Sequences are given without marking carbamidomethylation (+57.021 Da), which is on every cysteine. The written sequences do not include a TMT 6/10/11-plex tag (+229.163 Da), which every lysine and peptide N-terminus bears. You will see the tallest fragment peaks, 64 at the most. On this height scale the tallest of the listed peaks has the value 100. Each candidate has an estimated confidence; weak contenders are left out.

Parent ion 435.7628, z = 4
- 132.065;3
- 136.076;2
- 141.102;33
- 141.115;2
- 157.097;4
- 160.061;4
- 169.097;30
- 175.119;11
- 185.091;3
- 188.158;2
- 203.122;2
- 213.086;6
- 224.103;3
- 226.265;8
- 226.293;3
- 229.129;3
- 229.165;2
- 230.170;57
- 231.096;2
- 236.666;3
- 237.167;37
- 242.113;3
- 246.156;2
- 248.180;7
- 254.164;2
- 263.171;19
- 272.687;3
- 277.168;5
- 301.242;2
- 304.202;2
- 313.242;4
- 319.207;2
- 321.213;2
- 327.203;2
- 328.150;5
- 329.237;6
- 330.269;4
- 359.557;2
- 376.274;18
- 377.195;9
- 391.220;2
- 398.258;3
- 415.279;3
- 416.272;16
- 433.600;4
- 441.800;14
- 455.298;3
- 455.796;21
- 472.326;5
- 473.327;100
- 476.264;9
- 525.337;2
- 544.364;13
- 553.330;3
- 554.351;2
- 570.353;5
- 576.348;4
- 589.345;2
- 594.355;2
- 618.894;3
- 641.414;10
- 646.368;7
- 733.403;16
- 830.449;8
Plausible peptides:
- VSHKPSGLVMAR | 0.99
Modified residues: only the fixed ones; Formula: C71[13C]8H136N20[15N]2O19S; Calculated mass: 1739.0282 Da; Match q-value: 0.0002; Taxon: Homo sapiens; Neutral mass: 1739.022 Da
Fragment assignments: [(175.119, "y1"), (246.156, "y2"), (377.195, "y3"), (476.264, "y4"), (589.345, "y5"), (646.368, "y6"), (733.403, "y7"), (830.449, "y8"), (594.355, "y9^2"), (329.237, "b1"), (416.272, "b2"), (553.330, "b3"), (277.168, "b3^2"), (455.796, "b4^2"), (304.202, "b4^3"), (576.348, "b7^2"), (229.129, "y2-17"), (398.258, "b2-18"), (301.242, "a1"), (525.337, "a3"), (224.103, "PSG-18 internal"), (242.113, "PSG internal"), (230.170, "intact tag")]

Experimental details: Species: Homo sapiens. Sample conditions: strain: SaOS-2; material: osteosarcoma cells; tmt mix: MST4 overexpression and empty vector control, three replicates each. Proteins were proteolysed with trypsin. Acquisition details: instrument Orbitrap Fusion, fragmentation HCD.